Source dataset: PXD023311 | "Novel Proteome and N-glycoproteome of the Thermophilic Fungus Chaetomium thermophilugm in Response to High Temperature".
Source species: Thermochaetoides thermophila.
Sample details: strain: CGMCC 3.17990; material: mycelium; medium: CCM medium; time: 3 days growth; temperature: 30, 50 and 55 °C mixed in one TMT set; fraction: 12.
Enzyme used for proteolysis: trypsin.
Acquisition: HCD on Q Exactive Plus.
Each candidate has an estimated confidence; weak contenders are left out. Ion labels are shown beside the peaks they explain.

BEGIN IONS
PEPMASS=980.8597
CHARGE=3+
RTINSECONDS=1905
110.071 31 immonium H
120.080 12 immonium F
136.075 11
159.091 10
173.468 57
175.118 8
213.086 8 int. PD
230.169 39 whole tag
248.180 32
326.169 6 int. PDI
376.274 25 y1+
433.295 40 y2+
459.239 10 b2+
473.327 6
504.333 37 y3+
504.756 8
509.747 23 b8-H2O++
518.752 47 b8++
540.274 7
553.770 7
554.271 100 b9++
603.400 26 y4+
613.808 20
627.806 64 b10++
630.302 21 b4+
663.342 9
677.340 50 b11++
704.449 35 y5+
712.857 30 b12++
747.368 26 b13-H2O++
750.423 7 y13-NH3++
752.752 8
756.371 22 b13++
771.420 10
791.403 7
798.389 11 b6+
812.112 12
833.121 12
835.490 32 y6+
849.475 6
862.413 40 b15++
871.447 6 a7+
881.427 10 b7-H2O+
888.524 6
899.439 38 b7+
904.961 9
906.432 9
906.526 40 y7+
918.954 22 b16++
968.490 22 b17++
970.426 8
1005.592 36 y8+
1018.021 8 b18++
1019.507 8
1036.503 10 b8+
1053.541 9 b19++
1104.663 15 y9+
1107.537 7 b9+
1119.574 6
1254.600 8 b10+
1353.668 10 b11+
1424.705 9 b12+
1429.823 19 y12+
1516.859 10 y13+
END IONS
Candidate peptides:
  [TMT6plex]-NDGNPATHAFVASPDIVVAMTVAGK[TMT6plex] (0.99)
Formula: C124[13C]8H212N32[15N]2O39S
Theoretical neutral mass: 2939.5581 Da
Precursor mass error: -0.3 ppm
Explained intensity: 79%
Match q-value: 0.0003
From protein: Aconitate hydratase, mitochondrial (CTHT_0048840, G0SB45)
Protein positions: 464-488
Protein's organism: Chaetomium thermophilum
Precursor neutral mass: 2939.557 Da
Residues the ladder does not order: N1-D2, G3-N4, P5-A6, P14-D15